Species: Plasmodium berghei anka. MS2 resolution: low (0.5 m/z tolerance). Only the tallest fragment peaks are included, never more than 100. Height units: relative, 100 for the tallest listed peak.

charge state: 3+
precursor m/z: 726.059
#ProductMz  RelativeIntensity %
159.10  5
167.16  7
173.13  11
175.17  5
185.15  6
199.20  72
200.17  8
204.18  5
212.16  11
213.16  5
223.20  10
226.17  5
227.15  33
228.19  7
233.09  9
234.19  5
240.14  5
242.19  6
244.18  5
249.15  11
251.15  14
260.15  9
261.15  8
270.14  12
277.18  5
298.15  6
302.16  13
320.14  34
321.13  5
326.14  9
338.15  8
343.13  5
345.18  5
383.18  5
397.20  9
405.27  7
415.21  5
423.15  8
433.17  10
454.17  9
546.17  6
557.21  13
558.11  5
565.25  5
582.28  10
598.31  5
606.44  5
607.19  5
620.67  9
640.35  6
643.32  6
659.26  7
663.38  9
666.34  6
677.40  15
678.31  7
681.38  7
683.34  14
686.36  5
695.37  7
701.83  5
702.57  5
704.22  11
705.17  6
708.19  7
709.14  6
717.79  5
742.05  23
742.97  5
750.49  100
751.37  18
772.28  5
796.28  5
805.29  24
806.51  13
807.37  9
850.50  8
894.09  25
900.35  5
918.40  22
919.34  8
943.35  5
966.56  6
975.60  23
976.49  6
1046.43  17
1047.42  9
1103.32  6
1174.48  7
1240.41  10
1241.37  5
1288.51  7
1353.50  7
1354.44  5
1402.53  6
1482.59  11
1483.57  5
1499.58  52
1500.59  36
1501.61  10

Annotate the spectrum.
y2+ 260.15
y3+ 397.20
y4+ 557.21
y5+ 704.22
y6+ 805.29
y7+ 918.40
y8+ 1046.43
y9+ 1174.48
y10+ 1288.51
y11+ 1402.53
y11++ 701.83
y12+ 1499.58
y12++ 750.49
y14++ 850.50
y15++ 894.09
y16++ 975.60
b2+ 227.15
y2-H2O+ 242.19
y7-H2O+ 900.35
y12-NH3+ 1482.59
b5-H2O+ 546.17
b6-H2O+ 659.26
b11-H2O++ 620.67
a2+ or y3++ 199.20
y4+ 13C 558.11
y5+ 13C 705.17
y7+ 13C 919.34
y8+ 13C 1047.42
y12-NH3+ 13C 1483.57
y12+ 13C 1500.59

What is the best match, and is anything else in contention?
ILYSSIPNNQKLTFC[+57.0215]HLK
Confidence: 99%
Competing matches: none in contention